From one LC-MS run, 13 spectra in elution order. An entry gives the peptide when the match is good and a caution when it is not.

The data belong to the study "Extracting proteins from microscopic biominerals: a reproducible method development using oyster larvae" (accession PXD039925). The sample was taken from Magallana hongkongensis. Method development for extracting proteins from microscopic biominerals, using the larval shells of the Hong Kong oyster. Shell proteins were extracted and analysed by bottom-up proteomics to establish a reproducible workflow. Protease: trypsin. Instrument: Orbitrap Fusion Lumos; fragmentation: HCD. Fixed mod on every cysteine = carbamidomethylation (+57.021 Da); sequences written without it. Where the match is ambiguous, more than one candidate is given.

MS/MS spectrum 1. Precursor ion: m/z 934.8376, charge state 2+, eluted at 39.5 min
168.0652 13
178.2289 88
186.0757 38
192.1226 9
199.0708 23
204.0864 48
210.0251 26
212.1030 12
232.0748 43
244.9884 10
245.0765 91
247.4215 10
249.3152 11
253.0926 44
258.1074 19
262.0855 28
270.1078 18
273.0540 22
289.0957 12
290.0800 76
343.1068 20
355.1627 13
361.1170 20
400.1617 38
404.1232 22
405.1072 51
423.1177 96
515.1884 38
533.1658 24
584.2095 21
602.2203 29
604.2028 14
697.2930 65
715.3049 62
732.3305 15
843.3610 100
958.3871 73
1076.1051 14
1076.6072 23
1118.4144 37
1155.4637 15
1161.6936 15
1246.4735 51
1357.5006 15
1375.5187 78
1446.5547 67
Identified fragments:
int AC	232.0748
y2-H2O	245.0765
b2	253.0926
int QE	258.1074
int CE-CO	262.0855
int CQ	289.0957
int CE	290.0800
int EAC-H2O	343.1068
int EAC	361.1170
b3	400.1617
int QDC	404.1232
y3-H2O	405.1072
y3	423.1177
b4	515.1884
int DCQE	533.1658
b5-H2O	584.2095
b5	602.2203
b6-H2O	697.2930
b6	715.3049
b7	843.3610
b8	958.3871
b9	1118.4144
b10	1246.4735
b11-H2O	1357.5006
b11	1375.5187
b12	1446.5547
Peptide: N[Deamidated]HFDSLQDCQEACED
Confidence: 99%
Other contenders: nothing close
Chemical formula: C73H105N21O33S2
Calculated mass: 1867.6625 Da
Precursor error: -1.0 ppm
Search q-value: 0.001
Protein: BPTI/Kunitz inhibitor domain-containing protein (A0A8W8JQQ5)

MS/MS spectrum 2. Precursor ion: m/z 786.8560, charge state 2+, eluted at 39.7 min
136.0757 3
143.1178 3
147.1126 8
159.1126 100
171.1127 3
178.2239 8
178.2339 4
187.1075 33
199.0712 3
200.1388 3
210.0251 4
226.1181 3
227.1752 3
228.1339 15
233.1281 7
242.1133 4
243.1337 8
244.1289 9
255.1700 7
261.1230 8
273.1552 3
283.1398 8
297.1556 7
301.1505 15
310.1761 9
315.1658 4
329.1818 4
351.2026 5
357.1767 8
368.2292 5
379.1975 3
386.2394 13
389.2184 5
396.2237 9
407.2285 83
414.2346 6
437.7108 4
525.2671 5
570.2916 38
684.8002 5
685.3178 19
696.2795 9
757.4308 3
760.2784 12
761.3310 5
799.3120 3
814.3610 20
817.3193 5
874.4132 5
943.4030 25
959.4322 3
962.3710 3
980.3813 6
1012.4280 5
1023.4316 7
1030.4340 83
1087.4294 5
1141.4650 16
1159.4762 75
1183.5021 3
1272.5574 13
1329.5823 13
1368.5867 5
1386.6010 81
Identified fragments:
Y immonium	136.0757
int GL-CO	143.1178
y1	147.1126
a2	159.1126
int GL	171.1127
b2	187.1075
b3-H2O	226.1181
int GGL	228.1339
int YP-CO	233.1281
int LE	243.1337
b3	244.1289
int YP	261.1230
a4	273.1552
b4-H2O	283.1398
b4	301.1505
y2	310.1761
int GGLE	357.1767
a5	386.2394
y3-H2O	389.2184
b5-H2O	396.2237
y3	407.2285
b5	414.2346
b6-H2O	525.2671
y4	570.2916
y12-H2O 2+	684.8002
y5	685.3178
y6	814.3610
y7	943.4030
y8-H2O	1012.4280
y8	1030.4340
y9-H2O	1141.4650
y9	1159.4762
y10	1272.5574
y11	1329.5823
y12-H2O	1368.5867
y12	1386.6010
Peptide: SVGGLESEEDYPYK
Confidence: 99%
Other contenders: nothing close
Chemical formula: C69H101N15O27
Calculated mass: 1571.6991 Da
Precursor error: -1.1 ppm
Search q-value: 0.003

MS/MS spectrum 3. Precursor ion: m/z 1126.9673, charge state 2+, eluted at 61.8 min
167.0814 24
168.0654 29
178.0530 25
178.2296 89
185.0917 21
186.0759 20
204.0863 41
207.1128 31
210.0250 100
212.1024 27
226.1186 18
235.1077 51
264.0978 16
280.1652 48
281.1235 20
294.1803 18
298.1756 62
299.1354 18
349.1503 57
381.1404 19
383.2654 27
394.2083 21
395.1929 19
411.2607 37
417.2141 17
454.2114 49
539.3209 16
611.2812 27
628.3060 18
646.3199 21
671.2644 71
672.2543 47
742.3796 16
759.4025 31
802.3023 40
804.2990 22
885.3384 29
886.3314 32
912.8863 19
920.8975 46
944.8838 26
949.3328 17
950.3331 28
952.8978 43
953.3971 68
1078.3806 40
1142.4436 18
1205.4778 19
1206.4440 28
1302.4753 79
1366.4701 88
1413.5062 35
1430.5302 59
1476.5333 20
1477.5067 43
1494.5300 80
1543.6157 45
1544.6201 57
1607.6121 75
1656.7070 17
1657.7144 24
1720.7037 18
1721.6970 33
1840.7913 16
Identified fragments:
a2	207.1128
b2	235.1077
int PSL-H2O	280.1652
int NPS-H2O	281.1235
y2	294.1803
int PSL	298.1756
int NPS	299.1354
b3	349.1503
int PSLL	411.2607
y3	454.2114
int PSLLQ	539.3209
b6-H2O	628.3060
b6	646.3199
y5	671.2644
b7-NH3	742.3796
b7	759.4025
y6	802.3023
y7-CH4SO	885.3384
y15-CH4SO 2+	920.8975
y7	949.3328
y15 2+	952.8978
y15 2+ iso1	953.3971
y8	1078.3806
y9-CH4SO	1142.4436
y9	1206.4440
y10-CH4SO	1302.4753
y10	1366.4701
y11-CH4SO	1430.5302
y11-NH3	1477.5067
y11	1494.5300
y12-CH4SO	1543.6157
y12-CH4SO iso1	1544.6201
y12	1607.6121
y13-CH4SO	1656.7070
y13-CH4SO iso1	1657.7144
y13	1720.7037
y13 iso1	1721.6970
y15-CH4SO	1840.7913
Peptide: YANPSLLQCQQ[Deamidated]M[Oxidation]MGCCFK
Confidence: 90%
Other contenders: YANPSLLQCQ[Deamidated]QM[Oxidation]MGCCFK, 5%
Too few site-determining ions to place the modification firmly.
Chemical formula: C93H145N25O30S5
Calculated mass: 2251.9193 Da
Precursor error: +0.3 ppm
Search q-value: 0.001

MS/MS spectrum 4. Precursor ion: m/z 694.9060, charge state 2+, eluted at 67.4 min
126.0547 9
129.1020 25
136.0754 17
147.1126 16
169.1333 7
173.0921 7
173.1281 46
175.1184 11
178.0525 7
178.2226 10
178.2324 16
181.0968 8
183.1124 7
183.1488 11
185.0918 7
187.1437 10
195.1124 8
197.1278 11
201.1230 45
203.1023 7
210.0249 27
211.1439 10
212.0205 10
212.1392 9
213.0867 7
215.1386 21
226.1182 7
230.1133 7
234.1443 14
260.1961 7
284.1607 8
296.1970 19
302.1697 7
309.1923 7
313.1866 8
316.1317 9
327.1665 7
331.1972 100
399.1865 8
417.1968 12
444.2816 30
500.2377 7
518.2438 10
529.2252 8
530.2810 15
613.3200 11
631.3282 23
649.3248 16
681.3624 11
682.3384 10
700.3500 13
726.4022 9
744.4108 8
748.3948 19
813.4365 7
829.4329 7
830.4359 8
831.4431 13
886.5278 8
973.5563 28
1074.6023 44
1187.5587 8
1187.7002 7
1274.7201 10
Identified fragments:
y1-H2O	129.1020
y1	147.1126
a2	183.1488
b2	211.1439
y2	234.1443
y3-H2O	313.1866
y3	331.1972
int SDTL	417.1968
y4	444.2816
b8	829.4329
b8 iso1	830.4359
b8 iso2	831.4431
y8	886.5278
y9	973.5563
y10	1074.6023
Peptide: IPTTSDTLIIPSK with an M+3 precursor
Confidence: 90%
Other contenders: nothing close
Chemical formula: C62H108N14O21
Calculated mass: 1384.7813 Da
Protein: Uncharacterized protein (A0A8W8KSL7)

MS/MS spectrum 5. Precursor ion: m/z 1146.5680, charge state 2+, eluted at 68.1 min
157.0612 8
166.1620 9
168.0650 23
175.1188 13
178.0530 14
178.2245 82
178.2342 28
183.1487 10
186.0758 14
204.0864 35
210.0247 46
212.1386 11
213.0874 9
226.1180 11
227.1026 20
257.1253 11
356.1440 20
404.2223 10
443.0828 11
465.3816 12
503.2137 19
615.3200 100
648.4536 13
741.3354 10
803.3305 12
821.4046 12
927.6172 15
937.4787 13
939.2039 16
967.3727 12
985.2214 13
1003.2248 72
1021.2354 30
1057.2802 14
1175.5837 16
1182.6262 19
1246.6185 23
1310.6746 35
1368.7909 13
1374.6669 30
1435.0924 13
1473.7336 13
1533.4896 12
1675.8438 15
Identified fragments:
y1	175.1188
a2	183.1487
int PEE	356.1440
int PEEF	503.2137
y5	615.3200
y10	1175.5837
y11-CH4SO	1182.6262
y11	1246.6185
y12-CH4SO	1310.6746
y12	1374.6669
y13	1473.7336
y15	1675.8438
Peptide: IPEEFTTVQASNLM[Oxidation]VPQTNR with an M+1 precursor
Confidence: 90%
Other contenders: nothing close
Chemical formula: C98H159N27O34S
Calculated mass: 2290.1263 Da
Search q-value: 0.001

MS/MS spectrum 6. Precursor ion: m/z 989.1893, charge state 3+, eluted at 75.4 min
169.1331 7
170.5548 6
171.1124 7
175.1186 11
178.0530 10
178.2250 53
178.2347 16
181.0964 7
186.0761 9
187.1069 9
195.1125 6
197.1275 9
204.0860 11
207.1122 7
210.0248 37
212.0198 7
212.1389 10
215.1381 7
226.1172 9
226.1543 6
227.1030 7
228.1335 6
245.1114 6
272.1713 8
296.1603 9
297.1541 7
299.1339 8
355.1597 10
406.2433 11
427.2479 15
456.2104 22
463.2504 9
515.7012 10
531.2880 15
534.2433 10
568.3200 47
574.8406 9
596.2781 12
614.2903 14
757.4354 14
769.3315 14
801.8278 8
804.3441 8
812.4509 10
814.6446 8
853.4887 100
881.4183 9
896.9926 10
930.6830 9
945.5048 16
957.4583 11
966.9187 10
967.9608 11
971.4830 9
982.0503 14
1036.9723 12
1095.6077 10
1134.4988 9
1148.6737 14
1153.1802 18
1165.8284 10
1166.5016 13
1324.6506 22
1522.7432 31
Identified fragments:
y1	175.1186
int GLG	228.1335
y8 2+	427.2479
y5	531.2880
y11 2+	574.8406
y8	853.4887
y19 2+	896.9926
y21 2+	982.0503
y23 2+	1095.6077
y11	1148.6737
b15-NH3	1324.6506
Peptide: SSNSGGGNINIGLGIGVGSSSPVVPPKPASTR with an M+2 precursor
Confidence: 55%
Other contenders: nothing close

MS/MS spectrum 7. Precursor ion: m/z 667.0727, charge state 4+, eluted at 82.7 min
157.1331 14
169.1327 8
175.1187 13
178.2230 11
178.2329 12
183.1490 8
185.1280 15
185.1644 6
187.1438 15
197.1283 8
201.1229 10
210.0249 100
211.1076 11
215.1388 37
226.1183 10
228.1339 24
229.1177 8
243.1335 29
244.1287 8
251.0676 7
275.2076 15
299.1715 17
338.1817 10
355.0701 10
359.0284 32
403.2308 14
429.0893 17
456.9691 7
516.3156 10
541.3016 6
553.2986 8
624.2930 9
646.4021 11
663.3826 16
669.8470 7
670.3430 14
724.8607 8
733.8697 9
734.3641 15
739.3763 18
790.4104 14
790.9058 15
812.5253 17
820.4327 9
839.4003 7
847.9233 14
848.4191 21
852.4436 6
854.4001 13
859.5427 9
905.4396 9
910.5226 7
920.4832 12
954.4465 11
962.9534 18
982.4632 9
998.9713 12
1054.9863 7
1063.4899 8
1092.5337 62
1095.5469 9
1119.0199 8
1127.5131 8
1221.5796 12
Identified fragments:
b2-NH3	211.1076
b2	228.1339
y2	275.2076
b3	299.1715
b5	541.3016
y4	553.2986
y10 2+	669.8470
b6	670.3430
y11 2+	734.3641
y5	739.3763
y12 2+	790.9058
y13-H2O 2+	839.4003
y13 2+	848.4191
y6	854.4001
y14 2+	905.4396
y15-NH3 2+	954.4465
y15 2+	962.9534
y7	982.4632
y8	1095.5469
y18 2+	1127.5131
Peptide: VQALEEAN[Deamidated]NDLEN[Deamidated]KIQDWYDKK
Confidence: 45%
Other contenders: VQALEEAN[Deamidated]N[Deamidated]DLENKIQDWYDKK, 40%; VQALEEANN[Deamidated]DLEN[Deamidated]KIQDWYDKK, 5%; VQALEEANNDLEN[Deamidated]KIQDWYDKK with an M+1 precursor, 5%
Protein: Keratin, type I cytoskeletal 9 (KRT9, P35527)

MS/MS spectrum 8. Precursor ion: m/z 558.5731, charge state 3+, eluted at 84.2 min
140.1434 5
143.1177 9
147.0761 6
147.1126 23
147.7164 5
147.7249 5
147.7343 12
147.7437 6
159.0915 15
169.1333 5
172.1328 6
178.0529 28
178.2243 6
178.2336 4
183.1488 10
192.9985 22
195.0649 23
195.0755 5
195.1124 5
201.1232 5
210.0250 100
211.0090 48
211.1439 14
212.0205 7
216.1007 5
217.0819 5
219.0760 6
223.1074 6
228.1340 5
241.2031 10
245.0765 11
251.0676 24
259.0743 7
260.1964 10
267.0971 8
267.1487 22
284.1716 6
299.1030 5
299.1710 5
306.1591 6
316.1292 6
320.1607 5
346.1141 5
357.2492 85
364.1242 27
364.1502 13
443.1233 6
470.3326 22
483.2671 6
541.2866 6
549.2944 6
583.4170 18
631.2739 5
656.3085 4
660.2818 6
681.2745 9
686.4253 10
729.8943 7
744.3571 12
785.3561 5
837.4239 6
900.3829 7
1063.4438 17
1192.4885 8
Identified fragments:
y1	147.1126
W immonium	159.0915
a2	267.1487
y2	284.1716
y5	656.3085
y10-NH3 2+	681.2745
y6	785.3561
y7	900.3829
y8	1063.4438
y9	1192.4885
Peptide: FFWEYDEEGWHK with an M+1 precursor
Confidence: 90%
Other contenders: nothing close
Chemical formula: C82H97N17O22
Calculated mass: 1671.6994 Da
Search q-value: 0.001

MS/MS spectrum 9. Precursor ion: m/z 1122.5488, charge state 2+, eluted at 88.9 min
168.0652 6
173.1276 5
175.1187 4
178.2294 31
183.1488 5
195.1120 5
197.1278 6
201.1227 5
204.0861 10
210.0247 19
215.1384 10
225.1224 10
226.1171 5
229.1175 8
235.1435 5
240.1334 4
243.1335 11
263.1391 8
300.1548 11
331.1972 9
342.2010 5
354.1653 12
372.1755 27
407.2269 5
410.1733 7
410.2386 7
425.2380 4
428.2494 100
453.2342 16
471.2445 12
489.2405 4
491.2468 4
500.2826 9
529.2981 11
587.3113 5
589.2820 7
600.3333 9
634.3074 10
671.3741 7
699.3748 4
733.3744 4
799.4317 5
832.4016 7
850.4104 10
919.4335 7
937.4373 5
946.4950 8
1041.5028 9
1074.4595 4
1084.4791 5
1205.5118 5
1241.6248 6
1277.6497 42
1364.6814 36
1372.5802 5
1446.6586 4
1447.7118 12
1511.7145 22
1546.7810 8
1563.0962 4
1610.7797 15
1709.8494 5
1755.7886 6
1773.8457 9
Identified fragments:
int PP	195.1120
int EV-CO	201.1227
a2	215.1384
b2-H2O	225.1224
int EV	229.1175
int VY-CO	235.1435
b2	243.1335
int VY	263.1391
y3	331.1972
int LEV	342.2010
b3-H2O	354.1653
b3	372.1755
y4-H2O	410.2386
y4	428.2494
b4-H2O	453.2342
b4	471.2445
y5	529.2981
y6	600.3333
b5	634.3074
y7	671.3741
y8	799.4317
y9	946.4950
y12	1277.6497
y13	1364.6814
Peptide: ELEVYIMSPSFFQAATPPSK with an M+2 precursor
Confidence: 90%
Other contenders: nothing close
Chemical formula: C104H156N22O31S
Calculated mass: 2241.1028 Da
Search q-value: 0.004

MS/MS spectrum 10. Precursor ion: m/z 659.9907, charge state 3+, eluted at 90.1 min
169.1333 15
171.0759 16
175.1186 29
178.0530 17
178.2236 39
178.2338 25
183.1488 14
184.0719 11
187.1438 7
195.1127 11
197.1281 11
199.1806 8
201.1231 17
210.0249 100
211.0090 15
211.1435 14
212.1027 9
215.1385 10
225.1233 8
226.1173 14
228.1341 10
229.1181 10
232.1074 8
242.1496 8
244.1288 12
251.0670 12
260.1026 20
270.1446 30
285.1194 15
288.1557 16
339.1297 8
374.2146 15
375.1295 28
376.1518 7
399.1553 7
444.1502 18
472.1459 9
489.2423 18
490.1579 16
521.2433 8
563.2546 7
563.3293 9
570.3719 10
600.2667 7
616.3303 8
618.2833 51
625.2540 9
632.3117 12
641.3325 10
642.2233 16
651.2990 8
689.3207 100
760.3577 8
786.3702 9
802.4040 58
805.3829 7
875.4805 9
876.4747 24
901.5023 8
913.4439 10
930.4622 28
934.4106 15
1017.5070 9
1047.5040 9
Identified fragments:
y1	175.1186
b3-H2O	270.1446
b3	288.1557
y3	374.2146
int DLM[Oxidation]	376.1518
y4	489.2423
y5-H2O	600.2667
y5	618.2833
y6	689.3207
y7	802.4040
y8-NH3	913.4439
y8	930.4622
b9	934.4106
b10	1047.5040
Peptide: SSLVDLM[Oxidation]DGLQLAEDQAR with an M+1 precursor
Confidence: 99%
Other contenders: nothing close
Chemical formula: C81H137N23O32S
Calculated mass: 1975.9521 Da
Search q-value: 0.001
Protein: Cartilage matrix protein (A0A8W8N6E5)

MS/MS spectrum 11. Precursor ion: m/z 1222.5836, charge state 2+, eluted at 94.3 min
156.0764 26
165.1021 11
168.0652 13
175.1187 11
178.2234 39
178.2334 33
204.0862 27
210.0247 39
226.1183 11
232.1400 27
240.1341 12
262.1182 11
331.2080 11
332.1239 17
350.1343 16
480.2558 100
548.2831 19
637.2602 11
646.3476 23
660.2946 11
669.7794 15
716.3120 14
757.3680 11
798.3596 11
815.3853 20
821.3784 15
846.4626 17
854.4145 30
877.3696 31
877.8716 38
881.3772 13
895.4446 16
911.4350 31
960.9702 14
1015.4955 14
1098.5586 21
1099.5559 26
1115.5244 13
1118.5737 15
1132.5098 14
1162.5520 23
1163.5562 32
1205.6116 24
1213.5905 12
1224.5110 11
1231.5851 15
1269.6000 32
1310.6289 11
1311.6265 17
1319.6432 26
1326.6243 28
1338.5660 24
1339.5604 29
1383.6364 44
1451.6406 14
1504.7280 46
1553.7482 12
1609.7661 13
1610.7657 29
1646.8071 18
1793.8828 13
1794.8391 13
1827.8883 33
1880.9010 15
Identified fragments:
y1	175.1187
y2	232.1400
y3	331.2080
b3-H2O	332.1239
b3	350.1343
y6	646.3476
b7	798.3596
prec-H2O 2+	1213.5905
y16	1646.8071
y17	1793.8828
y18	1880.9010
Peptide: DSFLTSFRGQ[Deamidated]NSGSQ[Deamidated]ALSDIVGR
Confidence: 30%
Other contenders: DSFLTSFR[Deamidated]GQN[Deamidated]SGSQALSDIVGR, 15%; DSFLTSFRGQN[Deamidated]SGSQ[Deamidated]ALSDIVGR, 10%; DSFLTSFRGQ[Deamidated]N[Deamidated]SGSQALSDIVGR, 10%
Too few site-determining ions to place the modification firmly.

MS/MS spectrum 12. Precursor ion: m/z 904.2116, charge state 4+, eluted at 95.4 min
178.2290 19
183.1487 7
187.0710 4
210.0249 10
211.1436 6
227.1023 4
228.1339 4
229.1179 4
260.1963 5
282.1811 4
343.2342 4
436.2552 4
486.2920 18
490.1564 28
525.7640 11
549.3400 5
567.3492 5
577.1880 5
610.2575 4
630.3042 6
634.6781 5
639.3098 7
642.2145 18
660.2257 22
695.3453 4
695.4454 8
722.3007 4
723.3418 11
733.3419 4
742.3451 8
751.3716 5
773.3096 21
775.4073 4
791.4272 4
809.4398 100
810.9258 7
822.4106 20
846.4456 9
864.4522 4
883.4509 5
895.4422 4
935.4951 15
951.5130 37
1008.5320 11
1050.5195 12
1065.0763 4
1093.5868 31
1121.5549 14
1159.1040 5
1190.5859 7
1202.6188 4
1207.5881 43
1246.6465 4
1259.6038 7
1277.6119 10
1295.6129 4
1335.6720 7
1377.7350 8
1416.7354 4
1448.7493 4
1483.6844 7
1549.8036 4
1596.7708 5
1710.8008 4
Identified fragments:
int PL-CO	183.1487
b2	187.0710
int PL	211.1436
int PE	227.1023
int LN	228.1339
int ID	229.1179
y2	260.1963
int PLA	282.1811
int TLK	343.2342
y4	486.2920
b10 2+	525.7640
int PLAATL	567.3492
b6	610.2575
y18 3+	634.6781
b13-H2O 2+	639.3098
a7	695.3453
b7	723.3418
b15-H2O 2+	733.3419
b15 2+	742.3451
y14 2+	775.4073
y7-H2O	791.4272
y7	809.4398
y15 2+	810.9258
b8	822.4106
y16 2+	846.4456
b9	935.4951
y18 2+	951.5130
y19 2+	1008.5320
b10	1050.5195
y20 2+	1065.0763
y21 2+	1093.5868
b11	1121.5549
y22 2+	1159.1040
b12-H2O	1190.5859
y23 2+	1202.6188
y11	1207.5881
b13-H2O	1277.6119
b13	1295.6129
y12	1335.6720
y13	1448.7493
b15	1483.6844
y14	1549.8036
b16	1596.7708
b17	1710.8008
Peptide: AN[Deamidated]GQTHIVIDASSMGLNPLAATLKPGEDPPEPEIK with an M+2 precursor
Confidence: 90%
Other contenders: nothing close
Chemical formula: C157H255N41O54S
Calculated mass: 3610.8189 Da

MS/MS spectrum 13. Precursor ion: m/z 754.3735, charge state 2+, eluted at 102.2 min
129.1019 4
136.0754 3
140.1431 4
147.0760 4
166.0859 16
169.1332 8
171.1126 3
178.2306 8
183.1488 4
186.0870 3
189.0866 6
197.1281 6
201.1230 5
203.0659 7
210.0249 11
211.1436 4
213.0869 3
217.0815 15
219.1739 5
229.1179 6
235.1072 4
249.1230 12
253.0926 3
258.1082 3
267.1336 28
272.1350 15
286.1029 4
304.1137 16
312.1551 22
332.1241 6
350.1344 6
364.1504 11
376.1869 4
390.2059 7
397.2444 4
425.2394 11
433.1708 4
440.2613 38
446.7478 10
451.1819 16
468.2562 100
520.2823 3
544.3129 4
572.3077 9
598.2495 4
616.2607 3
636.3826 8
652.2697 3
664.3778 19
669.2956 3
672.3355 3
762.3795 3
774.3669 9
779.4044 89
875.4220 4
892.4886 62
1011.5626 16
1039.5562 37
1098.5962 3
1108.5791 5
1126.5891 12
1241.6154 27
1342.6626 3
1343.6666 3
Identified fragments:
y1	166.0859
int PV-CO	169.1332
int DT-CO	189.0866
int PV	197.1281
int DL-CO	201.1230
int SD	203.0659
int DP	213.0869
int DT	217.0815
int DL	229.1179
int FS	235.1072
y2-H2O	249.1230
y2	267.1336
b2	272.1350
int SDT-H2O	286.1029
int SDT	304.1137
int DPV	312.1551
int FSD-H2O	332.1241
int FSD	350.1344
y3-H2O	364.1504
int DLF	376.1869
b7 2+	390.2059
int PVDL	425.2394
a4	440.2613
b8 2+	446.7478
y4-H2O	451.1819
b4	468.2562
b9 2+	520.2823
int PVDLF	572.3077
y5-H2O	598.2495
y5	616.2607
a6	636.3826
b6	664.3778
b7-NH3	762.3795
b7	779.4044
b8	892.4886
a9	1011.5626
b9	1039.5562
a10	1098.5962
b10-H2O	1108.5791
b10	1126.5891
b11	1241.6154
b12	1342.6626
b12 iso1	1343.6666
Peptide: RDPVPVDLFSDTF
Confidence: 99%
Other contenders: nothing close
Chemical formula: C69H102N16O22
Calculated mass: 1506.7355 Da
Precursor error: -2.0 ppm
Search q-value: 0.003